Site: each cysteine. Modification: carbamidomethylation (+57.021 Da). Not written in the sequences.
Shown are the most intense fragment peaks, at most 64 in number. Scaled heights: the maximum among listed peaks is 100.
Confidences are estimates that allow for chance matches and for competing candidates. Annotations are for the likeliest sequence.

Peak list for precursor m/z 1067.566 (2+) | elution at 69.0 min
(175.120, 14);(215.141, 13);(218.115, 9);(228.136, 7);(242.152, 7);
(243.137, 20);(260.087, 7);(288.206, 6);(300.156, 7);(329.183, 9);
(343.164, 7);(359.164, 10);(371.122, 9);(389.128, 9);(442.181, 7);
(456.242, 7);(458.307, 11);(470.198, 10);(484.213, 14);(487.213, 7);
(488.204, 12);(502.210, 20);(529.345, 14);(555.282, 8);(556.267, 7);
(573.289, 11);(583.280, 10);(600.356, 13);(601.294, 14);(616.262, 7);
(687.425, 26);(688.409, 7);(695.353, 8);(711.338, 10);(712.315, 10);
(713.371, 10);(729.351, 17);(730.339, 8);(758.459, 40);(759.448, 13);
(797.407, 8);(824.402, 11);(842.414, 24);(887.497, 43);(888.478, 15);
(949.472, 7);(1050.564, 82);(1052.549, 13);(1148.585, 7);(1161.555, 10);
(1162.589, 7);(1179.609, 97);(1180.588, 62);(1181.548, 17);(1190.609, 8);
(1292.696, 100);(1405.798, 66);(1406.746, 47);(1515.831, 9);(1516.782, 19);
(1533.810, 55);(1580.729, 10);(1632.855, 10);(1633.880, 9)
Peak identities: 175.120 y1 | 288.206 y2 | 458.307 y4 | 529.345 y5 | 687.425 y7 | 758.459 y8 | 887.497 y9 | 1050.564 y10 | 1179.609 y11 | 1292.696 y12 | 1405.798 y13 | 1533.810 y14 | 243.137 b2 | 300.156 b3 | 502.210 b5 | 601.294 b6 | 729.351 b7 | 842.414 b8 | 1162.589 y11-NH3 | 1515.831 y14-H2O | 1516.782 y14-NH3 | 484.213 b5-H2O | 583.280 b6-H2O | 711.338 b7-H2O | 712.315 b7-NH3 | 824.402 b8-H2O | 215.141 a2 | 573.289 a6 | 228.136 VQ internal | 242.152 QL internal | 260.087 GSD internal | 343.164 DVQ internal
Proposed peptide: LEGSDVQLLEYEASAAGLIR
Probability: 0.99
Explained intensity: 67%; Bond coverage: 15 of 19; Protein match: Dipeptidyl peptidase 3 (DPP3, Q9NY33); Protein positions: 679-698; Precursor neutral mass: 2133.117 Da; Stretches of unproven order: L1-E2, S4-D5, S14-A15, G17-L18

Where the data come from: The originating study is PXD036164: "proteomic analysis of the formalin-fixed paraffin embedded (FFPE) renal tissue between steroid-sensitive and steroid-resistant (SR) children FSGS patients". The biological material was derived from Homo sapiens. The sample: material: kidney biopsy, formalin-fixed paraffin-embedded; clinical group: focal segmental glomerulosclerosis (children). Peptides were produced with trypsin as the protease. Instrument and fragmentation method: Q Exactive HF, HCD.